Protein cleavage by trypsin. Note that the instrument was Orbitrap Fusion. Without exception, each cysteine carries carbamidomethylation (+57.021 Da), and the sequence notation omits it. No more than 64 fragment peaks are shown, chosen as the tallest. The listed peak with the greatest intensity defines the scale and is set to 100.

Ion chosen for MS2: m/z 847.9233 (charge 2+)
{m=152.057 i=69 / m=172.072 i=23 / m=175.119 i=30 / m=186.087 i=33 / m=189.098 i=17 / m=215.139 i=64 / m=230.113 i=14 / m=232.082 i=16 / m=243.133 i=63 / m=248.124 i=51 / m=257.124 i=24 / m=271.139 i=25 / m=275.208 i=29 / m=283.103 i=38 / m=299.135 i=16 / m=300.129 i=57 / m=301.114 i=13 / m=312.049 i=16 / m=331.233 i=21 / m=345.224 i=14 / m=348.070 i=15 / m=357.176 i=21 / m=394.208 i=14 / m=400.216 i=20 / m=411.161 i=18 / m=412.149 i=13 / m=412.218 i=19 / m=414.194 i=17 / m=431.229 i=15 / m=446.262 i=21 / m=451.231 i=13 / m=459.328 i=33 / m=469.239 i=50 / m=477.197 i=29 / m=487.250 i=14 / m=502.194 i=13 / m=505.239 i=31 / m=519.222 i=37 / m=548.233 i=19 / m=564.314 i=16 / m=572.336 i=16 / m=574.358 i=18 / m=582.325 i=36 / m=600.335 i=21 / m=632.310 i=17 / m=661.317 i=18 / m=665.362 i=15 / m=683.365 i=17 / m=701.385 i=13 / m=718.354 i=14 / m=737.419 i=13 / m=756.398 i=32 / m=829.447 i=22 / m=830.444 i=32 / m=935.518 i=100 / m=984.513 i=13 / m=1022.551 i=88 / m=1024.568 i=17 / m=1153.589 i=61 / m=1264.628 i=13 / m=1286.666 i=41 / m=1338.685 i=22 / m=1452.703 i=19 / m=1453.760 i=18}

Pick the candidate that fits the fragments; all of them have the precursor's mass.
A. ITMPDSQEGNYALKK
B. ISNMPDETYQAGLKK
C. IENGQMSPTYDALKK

Option C. Matched b and y fragment ions: 3 for A, 1 for B and 11 for C.

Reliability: 0.99
Fragment ions: 215.139 = a2; 243.133 = b2; 275.208 = y2; 283.103 = internal ENG-H2O; 300.129 = internal NGQ; 301.114 = internal ENG; 357.176 = b3; 414.194 = b4; 459.328 = y4; 477.197 = internal PTYD; 548.233 = internal PTYDA; 574.358 = y5; 661.317 = internal PTYDAL; 737.419 = y6; 935.518 = y8; 1022.551 = y9; 1153.589 = y10; 1264.628 = y11-NH3; 1452.703 = y13